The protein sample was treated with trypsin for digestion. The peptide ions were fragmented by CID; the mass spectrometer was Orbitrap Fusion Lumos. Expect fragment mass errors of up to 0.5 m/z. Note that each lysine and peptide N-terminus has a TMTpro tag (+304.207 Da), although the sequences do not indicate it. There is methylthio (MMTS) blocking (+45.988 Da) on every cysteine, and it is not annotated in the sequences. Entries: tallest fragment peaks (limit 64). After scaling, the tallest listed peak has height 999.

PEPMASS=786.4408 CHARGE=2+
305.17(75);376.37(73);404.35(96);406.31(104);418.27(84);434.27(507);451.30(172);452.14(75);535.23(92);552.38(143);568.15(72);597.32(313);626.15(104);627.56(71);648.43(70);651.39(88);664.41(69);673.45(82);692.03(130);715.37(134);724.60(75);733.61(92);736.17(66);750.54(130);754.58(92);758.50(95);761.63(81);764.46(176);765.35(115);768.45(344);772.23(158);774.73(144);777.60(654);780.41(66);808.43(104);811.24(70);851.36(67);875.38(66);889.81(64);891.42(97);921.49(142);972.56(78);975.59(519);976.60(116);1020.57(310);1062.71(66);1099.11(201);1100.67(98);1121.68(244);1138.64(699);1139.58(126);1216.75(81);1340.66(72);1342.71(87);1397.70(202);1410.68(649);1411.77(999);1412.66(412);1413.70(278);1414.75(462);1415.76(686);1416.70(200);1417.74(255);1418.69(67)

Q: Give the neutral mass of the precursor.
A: 1570.867 Da, which is the difference m/z − 1.00728 multiplied by 2.

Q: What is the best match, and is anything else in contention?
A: EYPNLVTIYR
Probability: 0.99
Alternative assignments: nothing close

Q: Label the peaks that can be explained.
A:
y9: 1138.64
precursor-H2O 2+: 777.60
y8: 975.59
b1: 434.27
b2: 597.32
b6: 1020.57
b7: 1121.68
b9: 1397.70
y6: 764.46
y3: 451.30
y4: 552.38
b5: 921.49
y9 isotope: 1139.58
y8 isotope: 976.60
b4: 808.43
a1: 406.31
y4-NH3: 535.23
y5: 651.39
b8-H2O: 1216.75
a4: 780.41

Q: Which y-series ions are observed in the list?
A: y3, y4, y5, y6, y8 and y9.

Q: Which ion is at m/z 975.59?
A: Peak at m/z 975.59, assigned y8: the last 8 residues (PNLVTIYR), charge 1+.